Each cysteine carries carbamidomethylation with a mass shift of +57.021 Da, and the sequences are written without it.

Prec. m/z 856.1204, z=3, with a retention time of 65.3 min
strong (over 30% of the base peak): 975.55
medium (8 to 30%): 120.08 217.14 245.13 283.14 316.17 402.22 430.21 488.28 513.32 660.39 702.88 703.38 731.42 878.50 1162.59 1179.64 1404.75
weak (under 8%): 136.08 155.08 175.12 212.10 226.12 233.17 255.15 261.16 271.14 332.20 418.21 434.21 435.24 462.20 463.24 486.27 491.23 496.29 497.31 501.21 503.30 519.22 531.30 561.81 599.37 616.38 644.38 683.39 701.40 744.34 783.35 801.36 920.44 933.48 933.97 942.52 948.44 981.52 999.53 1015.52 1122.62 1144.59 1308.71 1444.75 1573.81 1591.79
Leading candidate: LFAAGALGPGSGYPGAGFPFAFPGALR
Posterior probability: 99%
Other candidates: none in contention
Formula: C124H176N30O30; Theoretical neutral mass: 2565.3169 Da; Share of listed intensity explained: 87%; Bonds covered: 16 of 26; Measured neutral mass: 2565.339 Da; Order not shown by the fragments: L1-F2, A4-A6, P9-S11, P14-A16, P23-L26
Fragment ions:
* 120.08 = F immonium
* 136.08 = Y immonium
* 155.08 = internal GP
* 175.12 = y1
* 212.10 = internal GPG
* 217.14 = internal FP-CO
* 226.12 = internal PGA
* 233.17 = a2
* 245.13 = internal FP
* 261.16 = b2
* 271.14 = internal AAGA
* 283.14 = internal PGAG
* 316.17 = internal PFA
* 332.20 = b3
* 430.21 = internal PGAGF
* 462.20 = internal PGSGY
* 463.24 = internal FPFA
* 488.28 = y9++
* 496.29 = y5-NH3
* 503.30 = a6
* 513.32 = y5
* 531.30 = b6
* 561.81 = y10++
* 616.38 = a7
* 644.38 = b7
* 660.39 = y6
* 683.39 = b8-H2O
* 701.40 = b8
* 702.88 = y14++
* 703.38 = y14++ 13C
* 731.42 = y7
* 878.50 = y8
* 933.48 = y19++
* 942.52 = b11
* 975.55 = y9
* 981.52 = b12-H2O
* 999.53 = b12
* 1122.62 = y10
* 1144.59 = b13-H2O
* 1162.59 = b13
* 1179.64 = y11
* 1404.75 = y14
* 1444.75 = b17
* 1591.79 = b18

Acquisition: The origin of the sample is Homo sapiens. Proteolytic enzyme: trypsin. Which fragmentation method? HCD.